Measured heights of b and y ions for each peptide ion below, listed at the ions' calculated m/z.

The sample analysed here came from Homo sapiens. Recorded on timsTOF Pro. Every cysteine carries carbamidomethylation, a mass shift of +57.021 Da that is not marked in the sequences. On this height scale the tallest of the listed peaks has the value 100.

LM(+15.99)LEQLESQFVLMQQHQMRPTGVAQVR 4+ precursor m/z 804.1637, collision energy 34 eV
mass=261.127;height=42 b2+|mass=315.190;height=14 y6++|mass=374.211;height=44 b3+|mass=414.240;height=45 y8++
mass=503.253;height=100 b4+|mass=621.840;height=58 y11++|mass=631.312;height=13 b5+|mass=744.396;height=37 b6+
mass=754.399;height=56 y13++|mass=818.428;height=89 y14++|mass=827.473;height=31 y8+|mass=873.439;height=20 b7+
mass=883.949;height=64 y15++|mass=940.491;height=52 y16++|mass=960.471;height=62 b8+|mass=986.487;height=12 b16++
mass=990.025;height=52 y17++|mass=1063.559;height=26 y18++|mass=1088.529;height=25 b9+|mass=1171.104;height=58 y20++
mass=1235.598;height=33 b10+|mass=1235.626;height=70 y21++|mass=1334.666;height=6 b11+

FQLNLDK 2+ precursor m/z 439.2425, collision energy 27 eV
mass=262.140;height=37 y2+|mass=276.134;height=100 b2+|mass=375.224;height=44 y3+|mass=489.267;height=53 y4+
mass=503.261;height=30 b4+|mass=602.351;height=81 y5+|mass=730.409;height=67 y6+

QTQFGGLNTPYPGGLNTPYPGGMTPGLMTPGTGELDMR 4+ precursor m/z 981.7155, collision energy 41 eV
mass=230.114;height=86 b2+|mass=488.232;height=9 y9++|mass=505.241;height=47 b4+|mass=534.270;height=100 y4+
mass=538.756;height=63 y10++|mass=562.262;height=44 b5+|mass=619.283;height=56 b6+|mass=720.334;height=36 y6+
mass=732.367;height=20 b7+|mass=737.855;height=9 y14++|mass=846.410;height=56 b8+|mass=853.899;height=59 y16++
mass=878.404;height=46 y8+|mass=947.458;height=97 b9+|mass=959.447;height=61 y19++|mass=975.456;height=67 y9+
mass=1040.979;height=68 y20++|mass=1076.504;height=81 y10+|mass=1089.505;height=70 y21++|mass=1207.545;height=56 y11+
mass=1207.574;height=48 b11+

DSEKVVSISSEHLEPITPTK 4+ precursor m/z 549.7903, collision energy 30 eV
mass=248.160;height=45 y2+|mass=332.109;height=33 b3+|mass=345.213;height=30 y3+|mass=446.261;height=26 y4+
mass=559.272;height=80 b5+|mass=658.341;height=34 b6+|mass=669.849;height=100 y12++|mass=745.373;height=41 b7+
mass=785.440;height=69 y7+

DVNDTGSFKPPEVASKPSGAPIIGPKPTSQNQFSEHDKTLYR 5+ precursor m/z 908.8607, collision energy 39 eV
mass=338.182;height=30 y2+|mass=451.266;height=47 y3+|mass=545.220;height=27 b5+|mass=552.314;height=47 y4+
mass=574.788;height=76 y9++|mass=602.242;height=16 b6+|mass=680.409;height=15 y5+|mass=689.274;height=42 b7+
mass=836.912;height=91 b16++|mass=927.442;height=40 y15++|mass=957.466;height=71 b19++|mass=992.984;height=53 b20++
mass=1040.016;height=100 y17++|mass=1061.537;height=53 y8+|mass=1088.543;height=18 y18++|mass=1117.053;height=66 y19++
mass=1148.569;height=38 y9+|mass=1230.138;height=37 y21++

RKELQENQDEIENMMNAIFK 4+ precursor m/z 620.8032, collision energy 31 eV
mass=285.203;height=60 b2+|mass=294.181;height=58 y2+|mass=407.265;height=48 y3+|mass=414.246;height=32 b3+
mass=449.741;height=53 b7++|mass=478.302;height=32 y4+|mass=513.770;height=64 b8++|mass=527.330;height=40 b4+
mass=571.283;height=79 b9++|mass=592.345;height=100 y5+|mass=635.805;height=45 b10++|mass=655.389;height=35 b5+
mass=692.347;height=74 b11++|mass=723.386;height=52 y6+|mass=756.868;height=92 b12++|mass=784.431;height=20 b6+
mass=791.866;height=79 y13++|mass=813.890;height=71 b13++|mass=854.426;height=84 y7+|mass=879.410;height=48 b14++
mass=898.474;height=45 b7+|mass=968.469;height=28 y8+|mass=1026.533;height=28 b8+|mass=1141.560;height=34 b9+
mass=1270.602;height=57 b10+

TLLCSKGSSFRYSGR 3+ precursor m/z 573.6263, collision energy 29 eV
mass=328.223;height=27 b3+|mass=541.271;height=34 b10++|mass=572.797;height=28 y10++|mass=616.313;height=29 y11++
mass=619.322;height=33 b11++|mass=696.328;height=100 y12++|mass=744.369;height=27 b13++|mass=752.870;height=40 y13++
mass=772.880;height=21 b14++|mass=809.412;height=12 y14++

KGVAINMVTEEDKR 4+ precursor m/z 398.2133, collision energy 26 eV
mass=303.214;height=83 y2+|mass=338.667;height=82 y5++|mass=356.229;height=100 b4+|mass=389.190;height=85 y6++
mass=418.241;height=47 y3+|mass=438.725;height=78 y7++|mass=469.313;height=67 b5+|mass=547.283;height=45 y4+
mass=583.356;height=70 b6+|mass=653.327;height=63 y11++|mass=676.326;height=50 y5+|mass=777.374;height=55 y6+
mass=876.442;height=46 y7+

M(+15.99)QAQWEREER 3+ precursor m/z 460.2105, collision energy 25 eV
mass=276.101;height=33 b2+|mass=304.162;height=44 y2+|mass=347.138;height=30 b3+|mass=359.678;height=35 y5++
mass=433.204;height=40 y3+|mass=452.717;height=28 y6++|mass=516.747;height=47 y7++|mass=552.265;height=100 y8++
mass=616.294;height=45 y9++|mass=790.319;height=22 b6+

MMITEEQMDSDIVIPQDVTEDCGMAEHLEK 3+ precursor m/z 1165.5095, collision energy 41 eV
mass=376.172;height=100 b3+|mass=526.298;height=61 y4+|mass=537.739;height=66 y9++|mass=735.305;height=63 b6+
mass=863.364;height=44 b7+|mass=929.901;height=72 y16++|mass=986.443;height=65 y17++|mass=1318.540;height=44 y11+
mass=1419.588;height=21 y12+

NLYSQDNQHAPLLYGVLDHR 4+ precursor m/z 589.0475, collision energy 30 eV
mass=312.178;height=100 y2+|mass=427.205;height=50 y3+|mass=540.289;height=44 y4+|mass=639.357;height=47 y5+
mass=696.379;height=51 y6+|mass=859.442;height=85 y7+|mass=972.526;height=39 y8+|mass=1085.610;height=59 y9+

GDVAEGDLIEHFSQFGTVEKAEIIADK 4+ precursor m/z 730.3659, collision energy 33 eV
mass=262.140;height=100 y2+|mass=272.124;height=88 b3+|mass=333.177;height=94 y3+|mass=343.161;height=13 b4+
mass=444.263;height=62 y8++|mass=446.261;height=39 y4+|mass=559.345;height=15 y5+|mass=608.843;height=59 y11++
mass=637.354;height=71 y12++|mass=759.425;height=28 y7+|mass=818.433;height=74 y15++|mass=887.520;height=42 y8+
mass=902.413;height=58 b17++|mass=960.497;height=38 y17++|mass=1016.562;height=50 y9+|mass=1081.560;height=30 y19++
mass=1180.556;height=35 b22++|mass=1195.616;height=25 y21++